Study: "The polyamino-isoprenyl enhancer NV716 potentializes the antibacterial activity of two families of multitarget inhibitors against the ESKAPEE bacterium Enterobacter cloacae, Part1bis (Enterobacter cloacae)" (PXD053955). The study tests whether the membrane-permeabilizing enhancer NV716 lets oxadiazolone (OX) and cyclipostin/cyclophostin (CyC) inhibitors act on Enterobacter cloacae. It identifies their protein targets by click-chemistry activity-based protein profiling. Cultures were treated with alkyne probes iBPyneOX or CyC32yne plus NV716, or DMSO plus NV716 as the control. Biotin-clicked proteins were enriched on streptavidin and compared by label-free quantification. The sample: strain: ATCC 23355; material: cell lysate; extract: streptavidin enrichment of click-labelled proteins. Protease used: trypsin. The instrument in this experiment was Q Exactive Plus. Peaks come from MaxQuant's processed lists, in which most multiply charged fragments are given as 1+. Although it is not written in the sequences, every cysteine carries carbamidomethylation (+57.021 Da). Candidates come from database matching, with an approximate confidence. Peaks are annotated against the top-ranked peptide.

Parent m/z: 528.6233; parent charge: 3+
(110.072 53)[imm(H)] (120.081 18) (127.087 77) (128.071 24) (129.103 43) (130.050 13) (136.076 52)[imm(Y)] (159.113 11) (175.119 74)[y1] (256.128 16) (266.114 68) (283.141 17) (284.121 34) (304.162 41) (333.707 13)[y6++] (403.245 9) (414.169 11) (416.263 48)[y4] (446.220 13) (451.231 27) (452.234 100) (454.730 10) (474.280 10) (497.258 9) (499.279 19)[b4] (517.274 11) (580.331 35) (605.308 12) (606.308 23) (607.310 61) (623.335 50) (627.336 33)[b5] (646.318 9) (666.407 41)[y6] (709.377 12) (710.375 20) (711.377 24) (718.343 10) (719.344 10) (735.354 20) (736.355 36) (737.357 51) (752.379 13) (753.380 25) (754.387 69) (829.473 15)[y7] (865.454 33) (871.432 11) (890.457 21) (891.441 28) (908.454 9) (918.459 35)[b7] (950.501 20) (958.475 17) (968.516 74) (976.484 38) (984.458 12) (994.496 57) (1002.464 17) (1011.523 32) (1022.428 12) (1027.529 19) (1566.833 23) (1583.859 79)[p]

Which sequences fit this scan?
RGWVQQYHIGALR 99%

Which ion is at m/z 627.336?
The ion observed at m/z 627.336 is b5. It represents the first 5 residues (RGWVQ), charge 1+.

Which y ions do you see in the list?
y1, y4, y6 and y7.

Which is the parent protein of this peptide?
Uronate isomerase (uxaC, A0A330GE31), residues 290 to 302; the same sequence is also encoded elsewhere (other genes: 2).